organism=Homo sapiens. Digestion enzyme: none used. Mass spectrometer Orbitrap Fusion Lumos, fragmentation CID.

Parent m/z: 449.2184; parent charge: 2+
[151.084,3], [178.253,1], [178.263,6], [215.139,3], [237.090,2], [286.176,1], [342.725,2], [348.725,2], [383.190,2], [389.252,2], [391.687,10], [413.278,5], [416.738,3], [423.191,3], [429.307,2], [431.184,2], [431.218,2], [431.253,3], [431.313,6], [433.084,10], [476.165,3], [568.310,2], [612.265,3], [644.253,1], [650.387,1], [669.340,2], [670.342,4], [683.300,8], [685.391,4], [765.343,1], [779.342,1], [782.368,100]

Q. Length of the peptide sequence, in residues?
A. 9 residues.

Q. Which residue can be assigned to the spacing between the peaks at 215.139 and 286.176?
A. Observed difference: 71.037. Matching residue: alanine (A). Residue mass: 71.037.

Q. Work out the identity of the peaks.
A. 215.139 [y2+], 286.176 [y3+], 568.310 [y6+], 612.265 [b6+], 683.300 [b7+], 765.343 [b8-NH3+], 782.368 [b8+]

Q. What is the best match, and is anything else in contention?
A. AEEPNAAVP
Estimated confidence: 0.99

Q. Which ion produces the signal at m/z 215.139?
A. The m/z 215.139 peak is y2+, meaning the last 2 residues (VP), charge 1+.

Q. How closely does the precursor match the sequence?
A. The theoretical value, m/z 449.2193, yields a relative error of -1.9 ppm.